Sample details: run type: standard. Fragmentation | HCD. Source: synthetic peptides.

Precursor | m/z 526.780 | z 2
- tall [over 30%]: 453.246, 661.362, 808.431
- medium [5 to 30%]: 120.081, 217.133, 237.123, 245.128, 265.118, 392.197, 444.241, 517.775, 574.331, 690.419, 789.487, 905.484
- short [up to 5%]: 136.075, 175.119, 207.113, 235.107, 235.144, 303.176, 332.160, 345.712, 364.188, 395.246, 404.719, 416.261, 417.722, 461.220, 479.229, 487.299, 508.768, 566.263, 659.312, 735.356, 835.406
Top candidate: FPFSSALQR 99%
Formula: C49H73N13O13
Cleavages seen: 8 of 8
Neutral mass: 1051.545 Da
Order not shown by the fragments: none
Peak labels: Imm-F at 120.081, y1 at 175.119, int. FS-CO at 207.113, a2 at 217.133, int. FS at 235.107, b2 at 245.128, y2 at 303.176, int. PFS at 332.160, b3 at 392.197, y7++ at 404.719, y3 at 416.261, y8-H2O++ at 444.241, y8++ at 453.246, b4-H2O at 461.220, b4 at 479.229, y4 at 487.299, precursor-H2O++ at 517.775, b5 at 566.263, y5 at 574.331, y6 at 661.362, y7 at 808.431, y8 at 905.484